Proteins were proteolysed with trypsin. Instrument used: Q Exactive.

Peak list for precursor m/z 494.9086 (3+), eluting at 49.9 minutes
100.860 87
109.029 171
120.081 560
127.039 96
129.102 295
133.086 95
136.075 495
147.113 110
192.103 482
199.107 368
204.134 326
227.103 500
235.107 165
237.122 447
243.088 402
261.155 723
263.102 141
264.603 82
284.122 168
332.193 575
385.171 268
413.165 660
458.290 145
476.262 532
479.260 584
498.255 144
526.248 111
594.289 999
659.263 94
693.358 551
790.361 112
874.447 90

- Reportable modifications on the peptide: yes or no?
  None to report.

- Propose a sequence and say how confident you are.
  YTPEGEIVDFAGGK
Assignment confidence: very high
Other candidates: none found

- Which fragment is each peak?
  120.081 = imm F, 129.102 = y1-H2O, 136.075 = imm Y, 147.113 = y1, 199.107 = int TP, 204.134 = y2, 227.103 = int PE, 235.107 = int DF-CO, 237.122 = a2, 261.155 = y3, 263.102 = int DF, 284.122 = int PEG, 332.193 = y4, 385.171 = int TPEG, 413.165 = int PEGE, 479.260 = y5, 526.248 = int PEGEI, 594.289 = y6, 659.263 = b6-H2O, 693.358 = y7, 790.361 = b7